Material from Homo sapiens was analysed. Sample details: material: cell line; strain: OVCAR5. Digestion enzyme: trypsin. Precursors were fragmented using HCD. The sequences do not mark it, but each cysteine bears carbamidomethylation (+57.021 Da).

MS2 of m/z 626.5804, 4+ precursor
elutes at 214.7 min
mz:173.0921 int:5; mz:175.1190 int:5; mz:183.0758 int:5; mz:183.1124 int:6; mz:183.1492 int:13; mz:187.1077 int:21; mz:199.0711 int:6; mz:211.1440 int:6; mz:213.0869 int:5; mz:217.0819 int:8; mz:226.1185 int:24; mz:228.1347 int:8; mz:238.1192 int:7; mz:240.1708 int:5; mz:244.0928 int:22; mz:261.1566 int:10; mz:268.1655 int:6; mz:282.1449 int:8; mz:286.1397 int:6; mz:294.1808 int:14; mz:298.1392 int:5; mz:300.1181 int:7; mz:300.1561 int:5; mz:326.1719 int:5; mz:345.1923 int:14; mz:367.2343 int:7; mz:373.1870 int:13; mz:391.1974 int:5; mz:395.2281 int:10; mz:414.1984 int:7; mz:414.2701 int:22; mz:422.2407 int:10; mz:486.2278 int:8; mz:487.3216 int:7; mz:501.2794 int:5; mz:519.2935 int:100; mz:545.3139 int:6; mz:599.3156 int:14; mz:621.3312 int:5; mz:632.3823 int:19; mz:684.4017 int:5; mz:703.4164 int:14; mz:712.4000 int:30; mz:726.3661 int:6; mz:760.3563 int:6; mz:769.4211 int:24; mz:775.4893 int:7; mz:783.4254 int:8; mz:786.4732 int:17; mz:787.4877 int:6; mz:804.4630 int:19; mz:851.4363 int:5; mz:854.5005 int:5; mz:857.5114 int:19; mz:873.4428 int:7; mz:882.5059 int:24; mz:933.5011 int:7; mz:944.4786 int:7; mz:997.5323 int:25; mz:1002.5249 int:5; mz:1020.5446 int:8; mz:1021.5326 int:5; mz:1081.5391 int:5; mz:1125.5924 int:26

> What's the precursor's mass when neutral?
2502.292 Da, which is the difference m/z − 1.00728 multiplied by 4.

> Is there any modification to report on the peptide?
Negative.

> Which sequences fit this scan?
DVDRIIGLDQVAGMSETALPGAFK
Certainty: 0.99

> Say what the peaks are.
294.1808  y(2)
183.1124  y(3)²⁺
422.2407  y(4)
519.2935  y(5)
632.3823  y(6)
703.4164  y(7)
804.4630  y(8)
933.5011  y(9)
1020.5446  y(10)
486.2278  b(4)
599.3156  b(5)
712.4000  b(6)
769.4211  b(7)
882.5059  b(8)
997.5323  b(9)
1125.5924  b(10)
1002.5249  y(10)-H2O
944.4786  y(19)-NH3²⁺
187.1077  a(2)
684.4017  a(6)
173.0921  TA internal
183.1492  LP-CO internal
199.0711  SE-H2O internal
211.1440  LP internal
217.0819  SE internal
226.1185  PGA internal
228.1347  QV internal
244.0928  DQ internal
268.1655  LPG internal
286.1397  GLD internal
373.1870  PGAF internal
414.1984  GLDQ internal

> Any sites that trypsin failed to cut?
1 missed, following R4.

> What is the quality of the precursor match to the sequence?
Error in ppm: +5.5 (calculated m/z 626.5770).